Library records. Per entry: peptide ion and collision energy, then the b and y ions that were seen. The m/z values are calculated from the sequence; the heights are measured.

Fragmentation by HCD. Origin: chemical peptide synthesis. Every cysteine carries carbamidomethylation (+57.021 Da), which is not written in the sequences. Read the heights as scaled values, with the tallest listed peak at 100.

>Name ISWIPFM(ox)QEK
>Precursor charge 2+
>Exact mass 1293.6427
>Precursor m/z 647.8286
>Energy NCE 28
147.1128 / 3 y1;
201.1234 / 7 b2;
387.2027 / 18 b3;
398.1889 / 8 y6 2+;
404.2140 / 1 y3;
454.7310 / 2 y7 2+;
500.2867 / 5 b4;
551.2494 / 2 y4;
698.3178 / 3 y5;
795.3705 / 100 y6;
908.4546 / 15 y7;
1094.5339 / 7 y8;
1181.5659 / 5 y9
END

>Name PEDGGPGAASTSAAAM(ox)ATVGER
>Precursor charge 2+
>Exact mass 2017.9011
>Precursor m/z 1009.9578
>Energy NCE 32
175.1190 / 48 y1;
227.1026 / 52 b2;
342.1296 / 100 b3;
361.1830 / 67 y3;
399.1510 / 15 b4;
456.1725 / 33 b5;
460.2514 / 33 y4;
553.2253 / 9 b6;
561.2991 / 42 y5;
610.2467 / 15 b7;
632.3362 / 45 y6;
681.2839 / 55 b8;
752.3210 / 39 b9;
779.3716 / 30 y7;
782.3752 / 52 y17 2+;
810.8859 / 12 y18 2+;
839.3530 / 12 b10;
850.4088 / 39 y8;
921.4459 / 45 y9;
940.4007 / 9 b11;
992.4830 / 45 y10;
1079.5150 / 58 y11;
1169.5070 / 9 b14;
1180.5626 / 67 y12;
1267.5947 / 100 y13;
1338.6318 / 94 y14;
1409.6689 / 27 y15;
1466.6904 / 30 y16;
1563.7432 / 45 y17;
1620.7646 / 12 y18;
1677.7861 / 9 y19
END

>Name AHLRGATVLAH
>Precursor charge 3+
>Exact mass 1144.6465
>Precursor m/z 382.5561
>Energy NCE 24
156.0768 / 72 y1;
209.1033 / 38 b2;
227.1139 / 13 y2;
239.6479 / 3 b4 2+;
303.6772 / 7 b6 2+;
322.1874 / 3 b3;
340.1979 / 9 y3;
354.2010 / 13 b7 2+;
403.7352 / 26 b8 2+;
412.7405 / 7 y8 2+;
439.2664 / 5 y4;
460.2773 / 30 b9 2+;
469.2825 / 100 y9 2+;
495.7958 / 9 b10 2+;
537.8120 / 16 y10 2+;
540.3140 / 3 y5;
606.3470 / 3 b6;
707.3947 / 5 b7;
806.4631 / 14 b8;
919.5472 / 5 b9
END

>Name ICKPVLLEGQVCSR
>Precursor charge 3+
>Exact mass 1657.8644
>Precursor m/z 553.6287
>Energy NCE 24
175.1190 / 5 y1;
261.1287 / 8 y4 2+;
262.1510 / 9 y2;
274.1220 / 17 b2;
325.1580 / 6 y5 2+;
353.6687 / 11 y6 2+;
356.2147 / 17 b6 2+;
402.2169 / 2 b3;
412.7568 / 22 b7 2+;
418.1900 / 8 y7 2+;
422.1816 / 54 y3;
474.7320 / 15 y8 2+;
477.2781 / 25 b8 2+;
505.7888 / 6 b9 2+;
521.2501 / 54 y4;
531.2740 / 3 y9 2+;
569.8181 / 19 b10 2+;
598.3381 / 11 b5;
619.3523 / 4 b11 2+;
629.3347 / 9 y11 2+;
649.3086 / 24 y5;
693.3821 / 25 y12 2+;
706.3301 / 100 y6;
711.4222 / 35 b6;
773.3975 / 39 y13 2+;
824.5063 / 18 b7;
835.3727 / 62 y7;
948.4567 / 13 y8;
953.5488 / 12 b8;
1010.5703 / 4 b9;
1061.5408 / 2 y9;
1138.6289 / 4 b10;
1257.6620 / 2 y11
END

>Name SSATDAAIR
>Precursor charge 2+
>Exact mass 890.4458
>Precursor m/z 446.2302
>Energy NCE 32
175.0713 / 33 b2;
175.1190 / 28 y1;
246.1084 / 5 b3;
288.2030 / 11 y2;
323.6796 / 3 y6 2+;
347.1561 / 2 b4;
359.2401 / 22 y3;
430.2773 / 85 y4;
545.3042 / 81 y5;
646.3519 / 100 y6;
717.3890 / 93 y7;
804.4210 / 11 y8
END

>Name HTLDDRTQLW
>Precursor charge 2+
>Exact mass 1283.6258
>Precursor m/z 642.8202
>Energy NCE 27
205.0972 / 15 y1;
239.1139 / 92 b2;
318.1812 / 12 y2;
352.1979 / 4 b3;
467.2249 / 15 b4;
484.2332 / 35 b8 2+;
540.7753 / 88 b9 2+;
582.2518 / 8 b5;
703.3886 / 15 y5;
818.4155 / 31 y6;
933.4424 / 27 y7;
967.4592 / 8 b8;
1046.5265 / 100 y8;
1080.5432 / 8 b9;
1147.5742 / 81 y9
END

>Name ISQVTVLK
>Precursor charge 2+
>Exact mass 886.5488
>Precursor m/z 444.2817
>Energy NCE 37
147.1128 / 27 y1;
201.1234 / 45 b2;
260.1969 / 40 y2;
329.1819 / 16 b3;
359.2653 / 19 y3;
428.2504 / 10 b4;
460.3130 / 46 y4;
559.3813 / 41 y5;
687.4399 / 20 y6;
774.4720 / 100 y7
END

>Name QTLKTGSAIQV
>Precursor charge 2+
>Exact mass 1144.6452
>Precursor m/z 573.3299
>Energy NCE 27
118.0863 / 12 y1;
230.1135 / 21 b2;
246.1448 / 100 y2;
343.1976 / 7 b3;
359.2289 / 9 y3;
394.2191 / 16 b8 2+;
402.2347 / 4 y8 2+;
450.7611 / 26 b9 2+;
471.2926 / 4 b4;
514.7904 / 23 b10 2+;
572.3402 / 3 b5;
629.3617 / 3 b6;
675.3672 / 4 y7;
716.3937 / 6 b7;
787.4308 / 59 b8;
803.4622 / 11 y8;
900.5149 / 91 b9;
916.5462 / 24 y9;
1017.5939 / 4 y10;
1028.5735 / 7 b10
END

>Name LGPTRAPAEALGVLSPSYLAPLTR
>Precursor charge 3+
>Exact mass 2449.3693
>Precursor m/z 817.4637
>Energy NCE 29
171.1128 / 1 b2;
175.1190 / 3 y1;
447.2456 / 8 b9 2+;
460.7636 / 1 y8 2+;
482.7642 / 41 b10 2+;
486.3035 / 31 y4;
509.2900 / 30 y9 2+;
525.3143 / 10 b5;
539.3062 / 15 b11 2+;
552.8060 / 9 y10 2+;
557.3406 / 26 y5;
567.8170 / 100 b12 2+;
596.3515 / 4 b6;
617.3511 / 31 b13 2+;
670.4246 / 16 y6;
673.8932 / 4 b14 2+;
717.4092 / 6 b15 2+;
764.4413 / 2 b8;
833.4880 / 10 y7;
893.4839 / 7 b9;
920.5200 / 11 y8;
964.5211 / 17 b10;
1017.5728 / 87 y9;
1077.6051 / 8 b11;
1104.6047 / 53 y10;
1134.6266 / 23 b12;
1217.6888 / 23 y11;
1233.6949 / 14 b13;
1316.7573 / 2 y12;
1346.7791 / 6 b14;
1373.7787 / 5 y13;
1433.8110 / 6 b15
END